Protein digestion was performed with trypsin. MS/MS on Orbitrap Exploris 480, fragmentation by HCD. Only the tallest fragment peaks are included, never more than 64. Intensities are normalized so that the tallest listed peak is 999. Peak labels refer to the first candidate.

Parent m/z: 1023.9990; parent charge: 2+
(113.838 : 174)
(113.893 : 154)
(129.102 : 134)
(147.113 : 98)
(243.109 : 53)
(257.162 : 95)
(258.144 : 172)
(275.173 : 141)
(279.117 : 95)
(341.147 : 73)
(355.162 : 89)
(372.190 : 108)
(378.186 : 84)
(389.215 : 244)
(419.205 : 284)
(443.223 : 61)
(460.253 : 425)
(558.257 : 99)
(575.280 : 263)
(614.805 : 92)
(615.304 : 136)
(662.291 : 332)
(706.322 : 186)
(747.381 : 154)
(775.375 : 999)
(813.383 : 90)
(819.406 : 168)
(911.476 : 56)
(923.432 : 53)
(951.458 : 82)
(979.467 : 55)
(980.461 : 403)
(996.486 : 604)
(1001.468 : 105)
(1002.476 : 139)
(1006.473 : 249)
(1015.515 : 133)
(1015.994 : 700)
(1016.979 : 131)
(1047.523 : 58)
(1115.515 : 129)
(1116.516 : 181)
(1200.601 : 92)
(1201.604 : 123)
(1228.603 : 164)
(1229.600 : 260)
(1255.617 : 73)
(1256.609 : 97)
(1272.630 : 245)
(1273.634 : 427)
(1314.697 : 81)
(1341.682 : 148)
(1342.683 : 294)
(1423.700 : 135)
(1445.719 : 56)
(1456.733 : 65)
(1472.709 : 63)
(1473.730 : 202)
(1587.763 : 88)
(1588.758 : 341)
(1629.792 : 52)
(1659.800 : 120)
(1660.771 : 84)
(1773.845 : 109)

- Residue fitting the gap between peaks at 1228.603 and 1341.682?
  Delta = 113.079; match: leucine or isoleucine (L/I) (residue mass 113.084).

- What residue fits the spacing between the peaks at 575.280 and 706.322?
  The observed gap, 131.042, agrees with the residue mass of methionine (M), 131.040.

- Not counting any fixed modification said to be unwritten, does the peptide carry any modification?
  No, none to report.

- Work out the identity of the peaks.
  y1 at 147.113 | y2 at 275.173 | y3 at 389.215 | y4 at 460.253 | y5 at 575.280 | y6 at 706.322 | y7 at 819.406 | y11 at 1272.630 | b3 at 419.205 | b5 at 662.291 | b6 at 775.375 | b8 at 1001.468 | b9 at 1115.515 | b9 2+ at 558.257 | b10 at 1228.603 | b10 2+ at 614.805 | b11 at 1341.682 | b13 at 1587.763 | y1-H2O at 129.102 | y2-H2O at 257.162 | y2-NH3 at 258.144 | y3-NH3 at 372.190 | y4-NH3 at 443.223 | a6 at 747.381 | a10 at 1200.601 | internal NQ at 243.109 | internal PEN at 341.147 | b10 2+ M+1 at 615.304 | a10 M+1 at 1201.604

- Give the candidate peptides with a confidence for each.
  RFDNEIPENILMDANQK, 0.99

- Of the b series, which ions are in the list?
  b3, b5, b6, b8, b9, b10, b11 and b13.

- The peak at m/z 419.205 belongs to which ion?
  mz=419.205; ion=b3; description=the first 3 residues (RFD), charge 1+

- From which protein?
  Type A flavoprotein (MMP1134, Q6LY57, Methanococcus maripaludis), residues 182 to 198 (not unique: other genes encoding it, 1).

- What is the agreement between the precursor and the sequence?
  Since the calculated m/z is 1023.9993, the error works out to -0.3 ppm.